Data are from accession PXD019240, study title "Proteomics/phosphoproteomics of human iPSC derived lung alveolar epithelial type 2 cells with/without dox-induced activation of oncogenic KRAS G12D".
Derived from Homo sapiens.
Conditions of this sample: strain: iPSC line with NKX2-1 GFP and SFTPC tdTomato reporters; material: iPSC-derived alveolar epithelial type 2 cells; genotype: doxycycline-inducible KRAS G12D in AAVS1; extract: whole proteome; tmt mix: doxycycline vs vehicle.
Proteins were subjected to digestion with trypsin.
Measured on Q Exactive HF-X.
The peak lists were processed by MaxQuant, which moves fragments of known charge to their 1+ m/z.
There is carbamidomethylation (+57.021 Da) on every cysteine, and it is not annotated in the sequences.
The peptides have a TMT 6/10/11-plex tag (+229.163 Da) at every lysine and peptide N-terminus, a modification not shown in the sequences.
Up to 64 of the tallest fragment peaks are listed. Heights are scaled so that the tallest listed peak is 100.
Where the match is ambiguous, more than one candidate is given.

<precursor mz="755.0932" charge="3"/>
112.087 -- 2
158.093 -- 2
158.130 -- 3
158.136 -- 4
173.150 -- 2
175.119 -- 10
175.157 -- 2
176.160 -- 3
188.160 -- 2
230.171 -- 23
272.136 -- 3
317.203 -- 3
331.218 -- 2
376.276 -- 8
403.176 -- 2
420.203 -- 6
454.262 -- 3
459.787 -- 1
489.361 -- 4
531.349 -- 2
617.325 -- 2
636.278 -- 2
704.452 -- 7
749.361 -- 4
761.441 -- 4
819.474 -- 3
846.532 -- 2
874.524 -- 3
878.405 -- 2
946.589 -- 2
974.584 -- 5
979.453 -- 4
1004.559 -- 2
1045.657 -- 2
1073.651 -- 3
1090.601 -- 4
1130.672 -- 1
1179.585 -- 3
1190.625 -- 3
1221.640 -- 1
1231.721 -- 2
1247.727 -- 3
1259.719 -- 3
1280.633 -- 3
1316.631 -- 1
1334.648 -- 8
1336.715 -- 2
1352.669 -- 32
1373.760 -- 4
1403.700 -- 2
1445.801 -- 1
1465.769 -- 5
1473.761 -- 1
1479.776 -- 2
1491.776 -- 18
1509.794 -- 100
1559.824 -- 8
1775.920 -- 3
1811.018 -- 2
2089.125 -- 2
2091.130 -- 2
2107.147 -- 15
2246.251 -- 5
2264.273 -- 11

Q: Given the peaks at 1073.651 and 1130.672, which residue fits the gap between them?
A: The residue mass of glycine (G) is 57.021, which matches the gap of 57.021.

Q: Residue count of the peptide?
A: A total of 14 residues.

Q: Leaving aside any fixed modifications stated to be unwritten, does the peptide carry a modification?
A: Nope.

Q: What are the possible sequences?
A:
* SHYKVGENADSQIK: 0.99

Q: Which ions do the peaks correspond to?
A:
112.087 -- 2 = ?
158.093 -- 2 = ?
158.130 -- 3 = ?
158.136 -- 4 = ?
173.150 -- 2 = ?
175.119 -- 10 = ?
175.157 -- 2 = ?
176.160 -- 3 = ?
188.160 -- 2 = ?
230.171 -- 23 = tag ion
272.136 -- 3 = ?
317.203 -- 3 = b1
331.218 -- 2 = ?
376.276 -- 8 = y1
403.176 -- 2 = ?
420.203 -- 6 = ?
454.262 -- 3 = b2
459.787 -- 1 = ?
489.361 -- 4 = y2
531.349 -- 2 = ?
617.325 -- 2 = b3
636.278 -- 2 = ?
704.452 -- 7 = y4
749.361 -- 4 = ?
761.441 -- 4 = ?
819.474 -- 3 = y5
846.532 -- 2 = ?
874.524 -- 3 = ?
878.405 -- 2 = ?
946.589 -- 2 = a4
974.584 -- 5 = b4
979.453 -- 4 = ?
1004.559 -- 2 = y7
1045.657 -- 2 = a5
1073.651 -- 3 = b5
1090.601 -- 4 = ?
1130.672 -- 1 = b6
1179.585 -- 3 = ?
1190.625 -- 3 = y9
1221.640 -- 1 = ?
1231.721 -- 2 = a7
1247.727 -- 3 = ?
1259.719 -- 3 = b7
1280.633 -- 3 = ?
1316.631 -- 1 = ?
1334.648 -- 8 = ?
1336.715 -- 2 = ?
1352.669 -- 32 = ?
1373.760 -- 4 = b8
1403.700 -- 2 = ?
1445.801 -- 1 = ?
1465.769 -- 5 = ?
1473.761 -- 1 = ?
1479.776 -- 2 = ?
1491.776 -- 18 = ?
1509.794 -- 100 = ?
1559.824 -- 8 = b10
1775.920 -- 3 = ?
1811.018 -- 2 = ?
2089.125 -- 2 = ?
2091.130 -- 2 = ?
2107.147 -- 15 = ?
2246.251 -- 5 = ?
2264.273 -- 11 = ?

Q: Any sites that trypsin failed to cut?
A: Number missed: 1, directly after K4.

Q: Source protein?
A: Histone H1.0 (H1-0, P07305), residues 56 to 69.